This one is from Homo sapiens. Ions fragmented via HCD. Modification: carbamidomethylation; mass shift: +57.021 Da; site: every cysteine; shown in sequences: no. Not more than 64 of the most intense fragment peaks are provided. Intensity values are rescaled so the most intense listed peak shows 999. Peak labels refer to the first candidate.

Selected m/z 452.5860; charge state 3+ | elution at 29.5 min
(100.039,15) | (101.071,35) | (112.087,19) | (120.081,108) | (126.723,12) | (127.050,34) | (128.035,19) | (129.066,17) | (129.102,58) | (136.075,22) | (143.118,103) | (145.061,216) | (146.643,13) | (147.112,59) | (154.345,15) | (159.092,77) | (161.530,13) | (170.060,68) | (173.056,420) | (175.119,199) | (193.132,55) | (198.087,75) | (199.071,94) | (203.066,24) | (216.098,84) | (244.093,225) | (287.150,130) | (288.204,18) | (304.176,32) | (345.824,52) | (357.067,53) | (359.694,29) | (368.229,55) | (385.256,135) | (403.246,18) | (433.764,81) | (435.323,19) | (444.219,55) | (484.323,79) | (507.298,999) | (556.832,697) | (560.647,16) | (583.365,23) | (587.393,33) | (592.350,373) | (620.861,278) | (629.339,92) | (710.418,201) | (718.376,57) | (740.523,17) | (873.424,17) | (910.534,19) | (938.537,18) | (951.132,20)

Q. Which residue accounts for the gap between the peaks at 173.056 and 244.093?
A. Difference 71.037, in line with alanine (A) (residue mass 71.037).

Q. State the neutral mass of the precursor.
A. A neutral mass of 1354.736 Da follows from (m/z − 1.00728) × 3.

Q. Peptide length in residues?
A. Number of residues: 12.

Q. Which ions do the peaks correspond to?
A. {"y1": 175.119, "y2": 288.204, "y3": 385.256, "y3^2": 193.132, "y4": 484.323, "y6": 710.418, "y7^2": 433.764, "y8^2": 507.298, "y9^2": 556.832, "y10^2": 592.350, "y11^2": 620.861, "b2": 173.056, "b3": 244.093, "y3-NH3": 368.229, "a2": 145.061, "a3": 216.098, "int. GA-CO": 101.071, "int. GA": 129.066, "int. FR": 304.176, "int. VFR": 403.246, "immonium R-NH3": 112.087, "immonium F": 120.081}

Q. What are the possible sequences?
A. N[+0.9840]GAVFRPEVPLR
Confidence: 99%

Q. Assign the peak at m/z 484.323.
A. m/z 484.323 is labelled y4, which refers to the last 4 residues (VPLR), charge 1+.

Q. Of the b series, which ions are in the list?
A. b2 and b3.